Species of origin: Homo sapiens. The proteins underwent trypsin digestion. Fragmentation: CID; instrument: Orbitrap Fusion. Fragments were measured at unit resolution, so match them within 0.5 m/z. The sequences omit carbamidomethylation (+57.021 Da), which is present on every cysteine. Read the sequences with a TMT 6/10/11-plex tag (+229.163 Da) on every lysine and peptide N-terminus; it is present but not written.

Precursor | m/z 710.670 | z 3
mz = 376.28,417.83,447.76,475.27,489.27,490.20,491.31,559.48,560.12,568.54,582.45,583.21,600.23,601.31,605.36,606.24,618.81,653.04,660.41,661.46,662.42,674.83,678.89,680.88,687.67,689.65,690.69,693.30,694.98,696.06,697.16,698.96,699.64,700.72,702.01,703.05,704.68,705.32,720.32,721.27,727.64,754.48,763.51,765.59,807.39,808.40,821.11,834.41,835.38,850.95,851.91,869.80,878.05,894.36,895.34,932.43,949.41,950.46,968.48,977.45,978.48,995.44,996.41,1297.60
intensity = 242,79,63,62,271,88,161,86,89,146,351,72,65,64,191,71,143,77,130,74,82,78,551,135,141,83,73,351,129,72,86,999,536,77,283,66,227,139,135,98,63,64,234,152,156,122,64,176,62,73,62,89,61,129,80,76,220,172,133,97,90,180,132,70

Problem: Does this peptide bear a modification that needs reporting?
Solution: Modifications to report: none.

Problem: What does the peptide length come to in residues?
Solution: 14 residues.

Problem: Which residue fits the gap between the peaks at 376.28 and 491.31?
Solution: A residue mass of 115.03, that of aspartate (D), matches the observed gap of 115.03.

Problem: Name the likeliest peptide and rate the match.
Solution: NGMQFSTWDNDNDK (99%)

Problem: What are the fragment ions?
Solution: y_1+ at 376.28 | y_2+ at 491.31 | y_3+ at 605.36 | y_4+ at 720.32 | y_5+ at 834.41 | y_5++ at 417.83 | y_6+ at 949.41 | y_6++ at 475.27 | y_7++ at 568.54 | y_8++ at 618.81 | y_9++ at 662.42 | b_4+ at 660.41 | b_5+ at 807.39 | b_6++ at 447.76 | b_7+ at 995.44 | b_11++ at 763.51 | b_13++ at 878.05 | y_6-NH3+ at 932.43 | b_7-H2O+ at 977.45 | b_7-H2O++ at 489.27 | b_8-H2O++ at 582.45 | b_11-H2O++ at 754.48 | b_6+ or y_13++ at 894.36 | p-H2O+++ at 704.68 | y_3+ isotope at 606.24 | y_5+ isotope at 835.38 | b_7+ isotope at 996.41

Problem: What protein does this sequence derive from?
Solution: Fibrinogen gamma chain (FGG, P02679), residues 334 to 347.

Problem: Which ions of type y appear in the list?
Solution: y1, y2, y3, y4, y5, y6, y7, y8 and y9.